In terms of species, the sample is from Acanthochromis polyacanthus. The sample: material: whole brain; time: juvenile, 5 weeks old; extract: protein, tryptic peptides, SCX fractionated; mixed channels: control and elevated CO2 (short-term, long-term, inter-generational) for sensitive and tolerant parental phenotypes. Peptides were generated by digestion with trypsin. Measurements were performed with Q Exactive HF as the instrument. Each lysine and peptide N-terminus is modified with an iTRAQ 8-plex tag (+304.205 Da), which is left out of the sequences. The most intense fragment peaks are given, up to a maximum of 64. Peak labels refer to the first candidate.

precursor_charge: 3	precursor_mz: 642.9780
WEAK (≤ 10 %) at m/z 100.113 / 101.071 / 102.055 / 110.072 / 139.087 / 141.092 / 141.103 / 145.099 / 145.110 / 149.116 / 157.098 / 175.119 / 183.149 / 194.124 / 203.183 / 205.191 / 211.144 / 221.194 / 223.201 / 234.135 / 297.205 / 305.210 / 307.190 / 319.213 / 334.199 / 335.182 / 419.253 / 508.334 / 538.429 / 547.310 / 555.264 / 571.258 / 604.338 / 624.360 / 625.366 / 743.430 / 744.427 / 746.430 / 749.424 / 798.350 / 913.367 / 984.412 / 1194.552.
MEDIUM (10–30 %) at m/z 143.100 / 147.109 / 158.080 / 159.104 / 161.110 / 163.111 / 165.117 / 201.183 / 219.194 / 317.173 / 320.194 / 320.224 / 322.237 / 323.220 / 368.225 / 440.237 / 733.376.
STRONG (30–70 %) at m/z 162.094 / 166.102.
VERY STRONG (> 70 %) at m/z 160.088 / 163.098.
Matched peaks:
mz,ion
101.071,Q immonium
102.055,E immonium
110.072,H immonium
175.119,y1
305.210,intact tag
419.253,b1
440.237,y3
547.310,b2
555.264,y4
604.338,b3
733.376,b4
798.350,y6
913.367,y7
984.412,y8
1194.552,y10
Candidate peptides:
1) NQGEPLADQDDHQR (prob. 90%)
Mods: only the fixed ones | Error: -0.7 ppm | Cleavages seen: 10 of 13 | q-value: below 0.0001 | From protein: Proline rich coiled-coil 2B (A0A3Q1FEY4) | Position in protein: 493-506 | Neutral mass: 1925.912 Da | Residues whose order the peaks leave open: P5-L6, Q9-D10, H12-Q13